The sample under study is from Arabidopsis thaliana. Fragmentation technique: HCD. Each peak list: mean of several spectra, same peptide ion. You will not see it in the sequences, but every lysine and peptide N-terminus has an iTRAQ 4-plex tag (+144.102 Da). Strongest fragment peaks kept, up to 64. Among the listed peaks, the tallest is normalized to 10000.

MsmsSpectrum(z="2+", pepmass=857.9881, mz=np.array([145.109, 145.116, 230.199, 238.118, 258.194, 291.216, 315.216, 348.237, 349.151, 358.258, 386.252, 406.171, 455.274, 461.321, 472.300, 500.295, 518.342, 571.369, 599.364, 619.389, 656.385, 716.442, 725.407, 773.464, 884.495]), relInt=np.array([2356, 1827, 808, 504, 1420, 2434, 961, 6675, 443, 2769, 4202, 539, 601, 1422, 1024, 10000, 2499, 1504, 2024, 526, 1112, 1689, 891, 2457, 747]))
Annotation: 291.216 y1 +K | 348.237 y2 +G | 461.321 y3 +L | 518.342 y4 +G | 619.389 y5 +T | 716.442 y6 +P | 773.464 y7 +G | 258.194 b1 +L | 315.216 b2 +G | 386.252 b3 +A | 500.295 b4 +N | 599.364 b5 +V | 656.385 b6 +G | 884.495 y8-NH3 | 725.407 b7-H2O | 230.199 a1 | 358.258 a3 | 472.300 a4 | 571.369 a5 | 145.109 tag ion
Assignment: LGANVGSAQGPTGLGK, probability 99%
Modifications: only the fixed ones
Explained intensity: 92%
Protein match: Photosystem II CP43 reaction center protein (psbC, P56778)
Order not shown by the fragments: S7-Q9